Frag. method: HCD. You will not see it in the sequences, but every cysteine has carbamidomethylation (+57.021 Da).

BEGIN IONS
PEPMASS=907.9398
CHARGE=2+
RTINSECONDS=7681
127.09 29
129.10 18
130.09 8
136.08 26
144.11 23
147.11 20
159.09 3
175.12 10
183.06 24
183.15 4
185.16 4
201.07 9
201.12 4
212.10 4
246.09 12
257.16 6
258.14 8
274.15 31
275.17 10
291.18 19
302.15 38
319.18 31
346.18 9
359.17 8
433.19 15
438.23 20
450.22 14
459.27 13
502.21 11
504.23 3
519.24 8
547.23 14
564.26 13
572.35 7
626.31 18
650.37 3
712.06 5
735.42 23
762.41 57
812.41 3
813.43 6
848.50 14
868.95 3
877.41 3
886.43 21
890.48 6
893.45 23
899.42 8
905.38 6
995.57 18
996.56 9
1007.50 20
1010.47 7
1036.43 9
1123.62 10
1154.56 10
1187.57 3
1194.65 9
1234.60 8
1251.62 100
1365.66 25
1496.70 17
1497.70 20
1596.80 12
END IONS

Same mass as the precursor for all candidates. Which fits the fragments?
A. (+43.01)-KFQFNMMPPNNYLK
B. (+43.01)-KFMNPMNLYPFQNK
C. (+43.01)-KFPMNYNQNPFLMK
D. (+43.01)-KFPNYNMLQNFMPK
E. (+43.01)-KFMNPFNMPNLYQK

Option E.

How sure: 0.90
Lower-ranked matches: K(+43.01)FMNPFNMPNLYQK, 0.10
Marked peaks (first sequence):
- 129.10: y1-H2O
- 130.09: y1-NH3
- 136.08: Y immonium
- 144.11: a1
- 147.11: y1
- 212.10: internal NP
- 246.09: internal MN
- 257.16: y2-H2O
- 258.14: y2-NH3
- 275.17: y2
- 291.18: a2
- 302.15: b2-NH3
- 319.18: b2
- 359.17: internal NPF
- 433.19: b3-NH3
- 438.23: y3
- 450.22: b3
- 547.23: b4-NH3
- 564.26: b4
- 626.31: y10++
- 762.41: y6
- 893.45: y7
- 899.42: prec-NH3++
- 905.38: b7-NH3
- 1007.50: y8
- 1036.43: b8-NH3
- 1154.56: y9
- 1234.60: y10-NH3
- 1251.62: y10
- 1365.66: y11
- 1496.70: y12
- 1497.70: y12 isotope